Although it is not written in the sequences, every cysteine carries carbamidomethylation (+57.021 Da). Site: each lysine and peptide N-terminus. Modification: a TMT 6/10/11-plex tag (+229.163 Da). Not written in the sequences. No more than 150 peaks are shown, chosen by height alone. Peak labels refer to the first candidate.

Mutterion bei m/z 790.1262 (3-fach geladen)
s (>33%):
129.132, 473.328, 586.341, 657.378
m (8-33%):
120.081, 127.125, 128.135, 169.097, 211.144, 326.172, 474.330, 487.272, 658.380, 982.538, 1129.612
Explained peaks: 473.328 (y2 +PK) | 487.272 (b3 +DAA) | 586.341 (b4 +V) | 657.378 (b5 +A) | 982.538 (b8 +PID) | 1129.612 (b9 +F) | 169.097 (int. AP) | 211.144 (int. PI) | 326.172 (int. PID) | 120.081 (imm. F) | 127.125 (reporter) | 128.135 (reporter) | 129.132 (reporter) | 474.330 (y2 iso1) | 658.380 (b5 iso1)
Rank 1: DAAVAPIDFPIAPAFAVPK [90%]
Mods: only the fixed ones | Molecular formula: C108[13C]8H180N22[15N]2O28 | Precursor error: -1.7 ppm | Share of listed intensity explained: 100% | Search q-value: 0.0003 | Protein: Acetyl-CoA acetyltransferase, mitochondrial (acat1, Q6AZA0) | Protein's organism: Danio rerio | Measured neutral mass: 2367.357 Da | Termini: one end was not made by the enzyme

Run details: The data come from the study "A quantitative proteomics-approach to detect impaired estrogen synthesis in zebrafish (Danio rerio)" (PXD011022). Sample: Danio rerio. Experimental condition: material: liver; time: 21 days exposure. enzyme=trypsin. Spectrometer: Q Exactive.